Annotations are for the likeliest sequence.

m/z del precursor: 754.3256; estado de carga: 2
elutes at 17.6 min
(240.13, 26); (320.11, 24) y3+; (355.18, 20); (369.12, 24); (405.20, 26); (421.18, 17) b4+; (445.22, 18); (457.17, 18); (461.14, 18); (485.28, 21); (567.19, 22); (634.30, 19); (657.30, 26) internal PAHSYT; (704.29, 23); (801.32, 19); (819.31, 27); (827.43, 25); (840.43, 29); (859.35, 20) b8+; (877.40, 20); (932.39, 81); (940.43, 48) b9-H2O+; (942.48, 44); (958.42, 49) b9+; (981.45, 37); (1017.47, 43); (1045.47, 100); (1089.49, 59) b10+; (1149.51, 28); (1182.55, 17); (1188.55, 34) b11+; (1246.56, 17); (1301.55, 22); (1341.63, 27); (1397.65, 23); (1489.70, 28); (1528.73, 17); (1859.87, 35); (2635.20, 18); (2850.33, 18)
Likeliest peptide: DPAHSYTSVMVDGE (fairly confident)
PTMs: none | Chemical formula: C63H94N16O25S | Intensity explained: 23% | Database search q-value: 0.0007 | Protein match: Semaphorin-4D (SEMA4D, Q92854) | Location: 159-172 | Order not fixed by the main ion series: D1-H4, S5-S8, D12-E14

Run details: Material from Homo sapiens was analysed. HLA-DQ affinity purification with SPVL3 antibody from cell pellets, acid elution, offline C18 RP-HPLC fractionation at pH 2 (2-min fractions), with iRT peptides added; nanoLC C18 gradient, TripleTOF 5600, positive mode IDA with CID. These are peptides measured without any protease digest. Mass spectrometer used: TripleTOF 5600.